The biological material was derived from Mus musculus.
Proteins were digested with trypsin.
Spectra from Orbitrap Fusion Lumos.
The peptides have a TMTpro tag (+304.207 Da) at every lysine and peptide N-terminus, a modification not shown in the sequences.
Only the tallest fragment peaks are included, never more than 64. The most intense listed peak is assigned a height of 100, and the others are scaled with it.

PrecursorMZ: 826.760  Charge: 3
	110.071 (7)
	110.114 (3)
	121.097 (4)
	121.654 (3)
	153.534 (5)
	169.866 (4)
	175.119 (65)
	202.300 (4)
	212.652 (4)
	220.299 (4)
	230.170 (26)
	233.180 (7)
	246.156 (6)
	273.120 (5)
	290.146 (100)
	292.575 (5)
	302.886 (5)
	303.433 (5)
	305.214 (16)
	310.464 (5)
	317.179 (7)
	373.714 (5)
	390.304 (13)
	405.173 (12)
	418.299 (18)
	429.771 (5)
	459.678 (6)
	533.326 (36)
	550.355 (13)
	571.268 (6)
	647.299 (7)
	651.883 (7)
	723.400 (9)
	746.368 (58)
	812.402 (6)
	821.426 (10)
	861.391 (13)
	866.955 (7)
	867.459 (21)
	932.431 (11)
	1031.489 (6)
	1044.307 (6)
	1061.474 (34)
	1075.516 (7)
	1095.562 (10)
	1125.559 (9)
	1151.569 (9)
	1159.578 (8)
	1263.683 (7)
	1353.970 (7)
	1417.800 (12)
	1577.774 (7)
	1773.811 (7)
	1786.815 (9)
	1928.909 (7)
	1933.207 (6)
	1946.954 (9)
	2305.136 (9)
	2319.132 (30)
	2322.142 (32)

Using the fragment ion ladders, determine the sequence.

The uncharged mass of the precursor at m/z 826.760 (3+) is 2477.258 Da.

Stepping through the y ions from the C-terminus, beginning from water plus a proton (19.018):
y1 175.119: +156.101 = R
y2 290.146: +115.027 = D
y3 405.173: +115.027 = D
y5 647.299: +242.126 = a gap that may be E + L/I (this step gives no order)
y6 746.368: +99.069 = V
y7 861.391: +115.023 = D
y8 932.431: +71.040 = A
y9 1061.474: +129.043 = E
Last y ion to whole peptide (MH+): 1416.79 = an unassigned stretch

We read the b series from the N-terminus, starting from a proton (1.007):
b1 418.299: +417.292 = L/I with the terminal +304.21
b2 533.326: +115.027 = D
b3 723.400: +190.074 = W(+3.99)
b 1417.800: +694.400 = an unassigned stretch

Reading, N- to C-terminus: LDW[Trp->Kynurenin]{694.400}EADV{242.126}DDR (unresolved stretches are given as masses). L = Leu or Ile.

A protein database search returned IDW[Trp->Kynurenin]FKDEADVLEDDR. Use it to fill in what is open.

FK[TMTpro]D weighs 694.397, for the gap of 694.400.
LE weighs 242.127, for the gap of 242.126.
Whole peptide: calculated 2477.257 Da, measured 2477.258.

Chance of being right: 90%
Matched peaks: y2 = 290.146; y1 = 175.119; y6 = 746.368; b2 = 533.326; y9 = 1061.474; b1 = 418.299; intact tag = 305.214; a1 = 390.304; y7 = 861.391; b6 = 1417.800; y3 = 405.173; y8 = 932.431; b3 = 723.400; y5 = 647.299; b9^2 = 866.955; b5^2 = 651.883; y13-NH3 = 1928.909; y2-NH3 = 273.120